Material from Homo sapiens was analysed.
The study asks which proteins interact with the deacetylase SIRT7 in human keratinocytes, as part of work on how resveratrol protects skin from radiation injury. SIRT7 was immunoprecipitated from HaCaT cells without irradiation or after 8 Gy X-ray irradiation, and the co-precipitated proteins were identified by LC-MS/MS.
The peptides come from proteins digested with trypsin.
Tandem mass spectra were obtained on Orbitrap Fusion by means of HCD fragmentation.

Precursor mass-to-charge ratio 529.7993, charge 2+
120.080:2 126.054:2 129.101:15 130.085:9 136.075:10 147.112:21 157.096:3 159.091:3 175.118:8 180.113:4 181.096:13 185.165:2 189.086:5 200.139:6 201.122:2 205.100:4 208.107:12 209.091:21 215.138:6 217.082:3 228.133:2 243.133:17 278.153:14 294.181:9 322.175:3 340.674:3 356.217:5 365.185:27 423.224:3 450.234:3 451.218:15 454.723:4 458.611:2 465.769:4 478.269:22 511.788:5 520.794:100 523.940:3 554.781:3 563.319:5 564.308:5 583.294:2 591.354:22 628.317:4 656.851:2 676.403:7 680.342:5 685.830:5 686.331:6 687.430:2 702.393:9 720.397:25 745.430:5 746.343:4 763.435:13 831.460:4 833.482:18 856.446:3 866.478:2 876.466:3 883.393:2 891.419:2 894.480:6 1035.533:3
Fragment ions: prec-H2O^2 at 520.794, y3 at 365.185, y6 at 720.397, y4 at 478.269, y5 at 591.354, b2-NH3 at 209.091, y1 at 147.112, y7 at 833.482, internal-IE at 243.133, b4-NH3 at 451.218, y1-H2O at 129.101, y2 at 278.153, b7-H2O at 763.435, b2-H2O at 208.107, y1-NH3 at 130.085, b6-H2O at 676.403, b8-H2O at 894.480, internal-IE-CO at 215.138, internal-IEL at 356.217, b5-NH3 at 564.308, b5-H2O at 563.319, y8^2 at 465.769, b4-H2O at 450.234, b3-NH3 at 322.175, internal-LS at 201.122
Top candidate: QPIELLSMK
Confidence: very high, 99%
Mass error: -0.1 ppm
Protein: Pre-mRNA-splicing factor SPF27 (BCAS2, O75934)
Organism: Homo sapiens
Order taken from the database: none